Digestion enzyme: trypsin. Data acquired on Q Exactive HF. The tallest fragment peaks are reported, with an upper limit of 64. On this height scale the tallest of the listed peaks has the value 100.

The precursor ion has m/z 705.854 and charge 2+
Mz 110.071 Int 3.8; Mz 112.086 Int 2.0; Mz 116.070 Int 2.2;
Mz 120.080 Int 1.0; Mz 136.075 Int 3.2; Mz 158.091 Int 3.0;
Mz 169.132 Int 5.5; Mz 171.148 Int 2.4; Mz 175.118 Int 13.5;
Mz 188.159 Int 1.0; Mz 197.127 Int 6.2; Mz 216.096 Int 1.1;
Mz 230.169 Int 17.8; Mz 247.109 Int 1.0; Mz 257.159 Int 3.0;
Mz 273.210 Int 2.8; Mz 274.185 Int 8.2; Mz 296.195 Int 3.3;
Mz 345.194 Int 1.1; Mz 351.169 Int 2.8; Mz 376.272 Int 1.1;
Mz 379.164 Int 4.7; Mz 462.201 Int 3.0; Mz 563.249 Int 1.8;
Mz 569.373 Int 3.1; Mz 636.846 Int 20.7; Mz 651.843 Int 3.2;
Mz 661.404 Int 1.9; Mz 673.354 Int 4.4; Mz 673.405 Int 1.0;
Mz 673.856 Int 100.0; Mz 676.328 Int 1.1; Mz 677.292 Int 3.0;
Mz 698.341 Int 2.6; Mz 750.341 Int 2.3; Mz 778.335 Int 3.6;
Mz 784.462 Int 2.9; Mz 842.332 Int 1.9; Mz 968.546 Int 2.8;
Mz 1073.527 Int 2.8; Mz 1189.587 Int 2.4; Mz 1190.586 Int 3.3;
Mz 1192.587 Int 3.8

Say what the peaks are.
112.09 = imm(R-NH3); 158.09 = y1-NH3; 175.12 = y1; 230.17 = tag ion; 257.16 = y2-NH3; 274.19 = y2; 351.17 = a1; 379.16 = b1; 462.20 = b2-CH4SO; 563.25 = b3-CH4SO; 569.37 = y5; 673.86 = parent-CH4SO 2+; 677.29 = b4-CH4SO; 778.34 = b5-CH4SO; 784.46 = y7; 842.33 = b5; 968.55 = y9-CH4SO; 1073.53 = b8-CH4SO

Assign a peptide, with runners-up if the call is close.
[TMT6plex]-C[Methylthio]M[Oxidation]TNTPVVVR
How sure: 99%

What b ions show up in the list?
b1 and b5.